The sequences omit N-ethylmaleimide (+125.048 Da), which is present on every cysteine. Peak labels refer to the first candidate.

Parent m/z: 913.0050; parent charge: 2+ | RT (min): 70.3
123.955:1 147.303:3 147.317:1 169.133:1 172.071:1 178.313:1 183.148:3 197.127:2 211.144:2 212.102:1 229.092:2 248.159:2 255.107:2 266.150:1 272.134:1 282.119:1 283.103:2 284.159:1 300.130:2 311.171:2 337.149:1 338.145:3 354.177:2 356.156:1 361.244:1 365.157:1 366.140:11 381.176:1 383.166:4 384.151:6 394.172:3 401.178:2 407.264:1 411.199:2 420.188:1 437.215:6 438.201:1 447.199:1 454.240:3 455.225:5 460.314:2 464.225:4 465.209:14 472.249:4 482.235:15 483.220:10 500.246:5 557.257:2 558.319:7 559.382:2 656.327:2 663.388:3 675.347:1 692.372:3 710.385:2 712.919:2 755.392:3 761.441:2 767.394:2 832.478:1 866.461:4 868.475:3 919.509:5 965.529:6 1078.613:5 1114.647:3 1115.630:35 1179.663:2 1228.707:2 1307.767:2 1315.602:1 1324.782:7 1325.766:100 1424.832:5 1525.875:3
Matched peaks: 1325.766 (y13), 1115.630 (y11), 482.235 (b6-H2O), 483.220 (b6-NH3), 558.319 (y11 2+), 384.151 (b5-NH3), 500.246 (b6), 919.509 (y9), 1424.832 (y14), 472.249 (a6), 383.166 (b5-H2O), 1525.875 (y15), 663.388 (y13 2+), 183.148 (int PI-CO), 692.372 (b8-H2O), 401.178 (b5), 283.103 (b4-NH3), 211.144 (int PI), 229.092 (b3), 559.382 (y5), 1228.707 (y12), 712.919 (y14 2+), 1307.767 (y13-H2O), 460.314 (y4), 557.257 (int PVSASN[Deamidated]), 710.385 (b8), 300.130 (b4), 248.159 (y2), 761.441 (y7), 197.127 (int VP), 361.244 (y3), 407.264 (int VPIP), 284.159 (int PVS), 832.478 (y8), 282.119 (b4-H2O), 169.133 (int VP-CO), 172.071 (b2), 272.134 (a4), 266.150 (int PVS-H2O)
Possible peptides: {"GNGATVPIPVSASN[Deamidated]VVITK": "95%"}
PTMs: deamidation on N14
Chemical formula: C80H137N21O27
Theoretical neutral mass: 1823.9993 Da
Mass error: -2.1 ppm
Matched intensity: 68%
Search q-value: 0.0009
Neutral mass: 1823.995 Da
Order not fixed by the main ion series: G1-N2, P9-V10, S13-N14, T18-K19

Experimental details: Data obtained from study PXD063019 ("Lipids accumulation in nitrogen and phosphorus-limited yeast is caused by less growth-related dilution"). Organisms in this study: Yarrowia lipolytica and Rhodotorula toruloides. The sample: strain: IFO0880; material: cells; method: label-free data-dependent acquisition, Orbitrap Fusion Lumos. Protein digestion was performed with trypsin. Frag. method: HCD.